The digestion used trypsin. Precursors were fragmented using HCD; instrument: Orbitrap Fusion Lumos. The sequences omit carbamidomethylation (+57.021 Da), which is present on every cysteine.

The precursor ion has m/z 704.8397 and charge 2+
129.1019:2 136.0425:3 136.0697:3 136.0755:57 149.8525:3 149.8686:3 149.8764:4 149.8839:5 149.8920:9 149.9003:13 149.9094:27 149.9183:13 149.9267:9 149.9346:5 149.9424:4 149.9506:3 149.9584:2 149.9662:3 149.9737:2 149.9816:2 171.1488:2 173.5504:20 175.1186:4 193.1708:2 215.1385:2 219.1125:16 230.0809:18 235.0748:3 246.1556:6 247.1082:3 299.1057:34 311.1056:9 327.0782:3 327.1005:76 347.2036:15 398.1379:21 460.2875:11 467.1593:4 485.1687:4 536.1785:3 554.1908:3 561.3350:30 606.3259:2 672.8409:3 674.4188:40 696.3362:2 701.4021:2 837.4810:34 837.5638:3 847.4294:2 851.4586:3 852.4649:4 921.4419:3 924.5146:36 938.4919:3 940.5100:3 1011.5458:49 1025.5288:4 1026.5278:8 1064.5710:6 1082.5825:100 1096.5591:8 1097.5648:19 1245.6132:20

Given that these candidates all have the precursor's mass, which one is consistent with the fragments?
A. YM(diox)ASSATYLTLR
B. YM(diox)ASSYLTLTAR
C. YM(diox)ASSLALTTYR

Choice B, YM(diox)ASSYLTLTAR.

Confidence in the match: very likely
Peak annotations: {"y10": 1082.58, "b2": 327.10, "imm(Y)": 136.08, "y9": 1011.55, "y6": 674.42, "y8": 924.51, "a2": 299.11, "y7": 837.48, "y5": 561.34, "b3": 398.14, "y11": 1245.61, "y3": 347.20, "y4": 460.29, "y2": 246.16, "y10-H2O": 1064.57, "y1": 175.12, "b4": 485.17, "b4-H2O": 467.16, "b5-H2O": 554.19, "internal-M(diox)A": 235.07, "internal-LT": 215.14}